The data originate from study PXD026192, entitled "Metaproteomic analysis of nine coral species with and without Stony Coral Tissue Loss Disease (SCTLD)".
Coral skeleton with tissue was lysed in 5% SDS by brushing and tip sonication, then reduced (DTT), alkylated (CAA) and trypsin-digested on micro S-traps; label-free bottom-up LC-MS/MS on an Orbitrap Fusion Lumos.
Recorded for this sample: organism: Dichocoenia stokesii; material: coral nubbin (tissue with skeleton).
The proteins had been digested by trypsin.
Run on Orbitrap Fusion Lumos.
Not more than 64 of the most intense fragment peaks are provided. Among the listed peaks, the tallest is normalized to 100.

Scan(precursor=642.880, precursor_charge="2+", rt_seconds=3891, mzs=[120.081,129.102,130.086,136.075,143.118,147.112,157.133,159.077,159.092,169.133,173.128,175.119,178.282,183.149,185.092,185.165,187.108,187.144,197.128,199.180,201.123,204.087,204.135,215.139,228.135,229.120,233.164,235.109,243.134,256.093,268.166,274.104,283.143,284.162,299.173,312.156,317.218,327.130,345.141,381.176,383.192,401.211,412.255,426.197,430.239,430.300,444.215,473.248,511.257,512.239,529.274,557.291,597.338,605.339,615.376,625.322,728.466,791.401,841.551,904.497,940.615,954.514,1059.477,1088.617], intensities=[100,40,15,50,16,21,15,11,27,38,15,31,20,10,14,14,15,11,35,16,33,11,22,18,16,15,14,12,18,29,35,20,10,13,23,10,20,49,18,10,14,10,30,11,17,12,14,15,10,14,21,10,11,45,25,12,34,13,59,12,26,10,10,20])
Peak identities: 147.112 (y1), 204.135 (y2), 317.218 (y3), 430.300 (y4), 615.376 (y6), 728.466 (y7), 841.551 (y8), 940.615 (y9), 274.104 (b3), 345.141 (b4), 444.215 (b5), 557.291 (b6), 129.102 (y1-H2O), 130.086 (y1-NH3), 187.108 (y2-NH3), 256.093 (b3-H2O), 327.130 (b4-H2O), 426.197 (b5-H2O), 299.173 (internal-INA), 412.255 (internal-LINA)
Best match: DGTAVLINALIGK
Reliability: almost certain
Formula: C57H101N15O18
Theoretical neutral mass: 1283.7449 Da
Matched intensity: 36%
Precursor neutral mass: 1283.745 Da
Stretches of unproven order: D1-T3, N8-A9